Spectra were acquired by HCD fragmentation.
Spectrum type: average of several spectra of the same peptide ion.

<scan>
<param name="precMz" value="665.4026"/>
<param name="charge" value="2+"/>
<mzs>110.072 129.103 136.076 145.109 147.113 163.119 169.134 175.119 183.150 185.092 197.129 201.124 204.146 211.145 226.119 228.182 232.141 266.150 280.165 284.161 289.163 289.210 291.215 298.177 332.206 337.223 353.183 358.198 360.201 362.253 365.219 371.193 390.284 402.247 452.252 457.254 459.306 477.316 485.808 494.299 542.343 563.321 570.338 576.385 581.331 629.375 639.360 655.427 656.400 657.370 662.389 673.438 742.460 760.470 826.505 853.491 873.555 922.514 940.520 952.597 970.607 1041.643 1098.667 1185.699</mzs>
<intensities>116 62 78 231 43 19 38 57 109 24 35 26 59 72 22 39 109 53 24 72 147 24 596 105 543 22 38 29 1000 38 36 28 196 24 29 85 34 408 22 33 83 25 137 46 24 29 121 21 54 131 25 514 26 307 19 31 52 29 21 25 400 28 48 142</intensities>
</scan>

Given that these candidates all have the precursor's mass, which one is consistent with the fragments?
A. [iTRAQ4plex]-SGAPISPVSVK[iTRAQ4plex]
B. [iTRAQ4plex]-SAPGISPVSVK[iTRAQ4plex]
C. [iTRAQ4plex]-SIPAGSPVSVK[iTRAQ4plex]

A, sequence [iTRAQ4plex]-SGAPISPVSVK[iTRAQ4plex].

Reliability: very strong
Ions assigned:
145.11  cleaved tag
169.13  internal PV-CO
183.15  internal PI-CO
185.09  internal SP
197.13  internal PV
201.12  internal IS
204.15  a1
211.15  internal PI
226.12  internal GAP
232.14  b1
266.15  internal SPV-H2O
280.17  internal PIS-H2O
284.16  internal SPV
289.16  b2
291.22  y1
298.18  internal PIS
332.21  a3
337.22  y5++
360.20  b3
371.19  internal SPVS
390.28  y2
457.25  b4
459.31  y3-H2O
477.32  y3
485.81  y8++
494.30  internal PISPV
542.34  a5
570.34  b5
576.39  y4
581.33  internal PISPVS
629.38  a6
639.36  b6-H2O
655.43  y5-H2O
656.40  prec-H2O++
657.37  b6
673.44  y5
742.46  y6-H2O
760.47  y6
853.49  b8
873.56  y7
922.51  b9-H2O
940.52  b9
952.60  y8-H2O
970.61  y8
1041.64  y9
1098.67  y10